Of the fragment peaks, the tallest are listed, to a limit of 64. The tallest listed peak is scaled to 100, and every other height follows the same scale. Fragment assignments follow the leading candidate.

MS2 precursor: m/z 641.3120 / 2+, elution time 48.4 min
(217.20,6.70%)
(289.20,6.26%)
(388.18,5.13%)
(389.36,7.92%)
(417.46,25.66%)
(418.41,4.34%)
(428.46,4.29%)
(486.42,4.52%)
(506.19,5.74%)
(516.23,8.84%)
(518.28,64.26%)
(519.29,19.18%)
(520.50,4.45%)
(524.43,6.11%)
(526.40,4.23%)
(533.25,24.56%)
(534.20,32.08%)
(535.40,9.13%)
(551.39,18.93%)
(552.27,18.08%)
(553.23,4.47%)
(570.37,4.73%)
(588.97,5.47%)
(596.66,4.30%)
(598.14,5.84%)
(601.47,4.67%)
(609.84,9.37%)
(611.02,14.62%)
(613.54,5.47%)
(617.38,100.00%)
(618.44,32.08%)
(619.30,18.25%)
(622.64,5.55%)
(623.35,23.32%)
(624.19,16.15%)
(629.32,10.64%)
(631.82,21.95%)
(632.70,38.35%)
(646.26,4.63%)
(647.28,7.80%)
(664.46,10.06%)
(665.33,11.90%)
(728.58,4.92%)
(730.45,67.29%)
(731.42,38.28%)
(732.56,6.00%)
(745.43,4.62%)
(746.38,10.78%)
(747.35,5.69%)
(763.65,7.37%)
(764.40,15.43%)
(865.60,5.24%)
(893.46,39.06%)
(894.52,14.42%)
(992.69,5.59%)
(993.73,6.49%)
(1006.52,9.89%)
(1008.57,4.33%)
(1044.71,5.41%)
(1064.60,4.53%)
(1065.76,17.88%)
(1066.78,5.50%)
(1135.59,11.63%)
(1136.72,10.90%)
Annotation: 217.20 is b(2); 289.20 is y(2); 417.46 is y(4); 418.41 is y(4) M+1; 518.28 is y(5); 519.29 is y(5) M+1; 533.25 is y(10)(2+); 534.20 is b(5)-H2O; 552.27 is b(5); 553.23 is b(5) M+1; 617.38 is y(6); 618.44 is y(6) M+1; 632.70 is p-H2O(2+); 647.28 is b(6)-H2O; 665.33 is b(6); 730.45 is y(7); 731.42 is y(7) M+1; 746.38 is b(7)-H2O; 764.40 is b(7); 893.46 is y(8); 894.52 is y(8) M+1; 1008.57 is y(9); 1065.76 is y(10); 1066.78 is y(10) M+1
Suggested sequence: SEGN[+0.9840]YIVTGANR (90%)
Mods: deamidation on N4
Elemental formula: C53H84N16O21
Error: +7.6 ppm
Cleavages seen: 8 of 11
Protein: Uncharacterized protein (MXAN_4860, Q1D2V4)
Organism: Myxococcus xanthus
Order not fixed by the main ion series: S1-E2, G9-A10, N11-R12

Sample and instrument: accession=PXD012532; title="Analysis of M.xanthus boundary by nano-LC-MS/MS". Sample species: Myxococcus xanthus DK 1622. Protease: trypsin. The instrument in this experiment was LTQ Orbitrap Velos; ions were fragmented by CID. Low-resolution MS/MS; allow 0.5 m/z on fragment masses.